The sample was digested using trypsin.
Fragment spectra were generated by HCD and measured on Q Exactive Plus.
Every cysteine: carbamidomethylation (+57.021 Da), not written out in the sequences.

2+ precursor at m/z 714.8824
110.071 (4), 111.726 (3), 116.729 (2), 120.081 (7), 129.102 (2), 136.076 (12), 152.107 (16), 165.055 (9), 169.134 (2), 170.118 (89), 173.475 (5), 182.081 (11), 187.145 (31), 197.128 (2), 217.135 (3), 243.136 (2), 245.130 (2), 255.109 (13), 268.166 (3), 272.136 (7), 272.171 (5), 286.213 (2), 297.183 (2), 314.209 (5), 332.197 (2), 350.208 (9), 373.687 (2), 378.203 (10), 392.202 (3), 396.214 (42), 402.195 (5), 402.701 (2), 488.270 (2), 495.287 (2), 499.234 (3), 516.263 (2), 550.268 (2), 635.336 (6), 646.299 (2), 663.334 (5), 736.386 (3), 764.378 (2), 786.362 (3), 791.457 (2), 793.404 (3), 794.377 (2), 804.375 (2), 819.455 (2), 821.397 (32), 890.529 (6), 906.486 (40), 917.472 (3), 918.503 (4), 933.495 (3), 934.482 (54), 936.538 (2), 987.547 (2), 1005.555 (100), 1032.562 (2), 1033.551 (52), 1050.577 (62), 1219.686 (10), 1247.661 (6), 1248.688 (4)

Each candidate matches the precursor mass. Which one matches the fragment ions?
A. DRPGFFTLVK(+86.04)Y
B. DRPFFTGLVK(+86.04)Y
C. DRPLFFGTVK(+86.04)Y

B

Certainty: 0.90
Fragment assignments: {"1005.56": "a9", "934.48": "b8", "1033.55": "b9", "396.21": "y2", "906.49": "a8", "821.40": "b7", "255.11": "b2-NH3", "136.08": "Imm-Y", "182.08": "y1", "378.20": "y2-H2O", "272.14": "b2", "120.08": "Imm-F", "635.34": "a5", "402.20": "b7-H2O 2+", "663.33": "b5", "793.40": "a7", "392.20": "int PFF", "499.23": "b4-NH3", "495.29": "y3", "373.69": "b6-H2O 2+", "804.38": "b7-NH3", "516.26": "b4", "550.27": "int PFFTG", "646.30": "b5-NH3", "764.38": "b6"}